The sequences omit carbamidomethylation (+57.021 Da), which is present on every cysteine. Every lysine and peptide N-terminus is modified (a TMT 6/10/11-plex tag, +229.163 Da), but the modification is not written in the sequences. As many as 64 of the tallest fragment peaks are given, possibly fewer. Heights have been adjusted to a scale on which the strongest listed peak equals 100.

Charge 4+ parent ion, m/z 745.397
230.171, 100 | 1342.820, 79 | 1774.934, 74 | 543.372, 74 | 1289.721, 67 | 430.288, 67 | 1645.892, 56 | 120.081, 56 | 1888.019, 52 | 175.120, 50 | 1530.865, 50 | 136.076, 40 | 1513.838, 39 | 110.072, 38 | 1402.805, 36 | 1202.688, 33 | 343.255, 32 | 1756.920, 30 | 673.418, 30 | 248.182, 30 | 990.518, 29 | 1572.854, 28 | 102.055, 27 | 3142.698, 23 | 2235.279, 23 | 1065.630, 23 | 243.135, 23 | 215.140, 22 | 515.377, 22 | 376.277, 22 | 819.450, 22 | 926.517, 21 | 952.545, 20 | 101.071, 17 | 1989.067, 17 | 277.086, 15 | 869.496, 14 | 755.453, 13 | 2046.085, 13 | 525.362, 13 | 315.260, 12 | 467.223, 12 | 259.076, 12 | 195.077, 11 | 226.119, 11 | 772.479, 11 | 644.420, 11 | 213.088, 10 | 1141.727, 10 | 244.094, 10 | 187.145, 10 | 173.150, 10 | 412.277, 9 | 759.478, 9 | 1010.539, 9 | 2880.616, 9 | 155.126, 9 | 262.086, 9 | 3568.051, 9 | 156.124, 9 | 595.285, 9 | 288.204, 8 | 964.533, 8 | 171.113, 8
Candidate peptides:
1. ISIEM(ox)NGTLEDQLSHLKQYER, confident
Modified residues: oxidation on M5
Formula: C123[13C]8H214N32[15N]2O42S
Bonds covered: 18 of 20
From protein: Alpha-actinin-4 (ACTN4, O43707)
Taxon: Homo sapiens
Precursor neutral mass: 2977.559 Da
Order not shown by the fragments: E4-M5, Y19-E20
Interpreted peaks: 101.071 imm(Q), 102.055 imm(E), 110.072 imm(H), 136.076 imm(Y), 175.120 y1, 187.145 TL-CO internal, 215.140 TL internal, 230.171 whole tag, 243.135 IE internal, 244.094 DQ internal, 259.076 EM(ox)-H2O internal, 262.086 M(ox)N internal, 277.086 EM(ox) internal, 315.260 a1, 343.255 b1, 412.277 b2-H2O, 430.288 b2, 467.223 y3, 515.377 a3, 525.362 b3-H2O, 543.372 b3, 595.285 y4, 755.453 b5-CH4SO, 819.450 b5, 869.496 b6-CH4SO, 926.517 b7-CH4SO, 952.545 y5, 990.518 b7, 1065.630 y6, 1202.688 y7, 1289.721 y8, 1402.805 y9, 1513.838 y10-NH3, 1530.865 y10, 1645.892 y11, 1756.920 y12-H2O, 1774.934 y12, 1888.019 y13, 1989.067 y14, 2046.085 y15

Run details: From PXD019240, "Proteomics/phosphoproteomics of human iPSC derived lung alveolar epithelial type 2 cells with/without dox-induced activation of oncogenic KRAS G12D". Sample origin: Homo sapiens. The sample: strain: iPSC line with NKX2-1 GFP and SFTPC tdTomato reporters; material: iPSC-derived alveolar epithelial type 2 cells; genotype: doxycycline-inducible KRAS G12D in AAVS1; extract: whole proteome; tmt mix: doxycycline vs vehicle. Protein digestion was performed with trypsin. Instrument of acquisition: Q Exactive HF-X. Processing: isotope clusters collapsed and converted to charge 1; other peaks left as measured.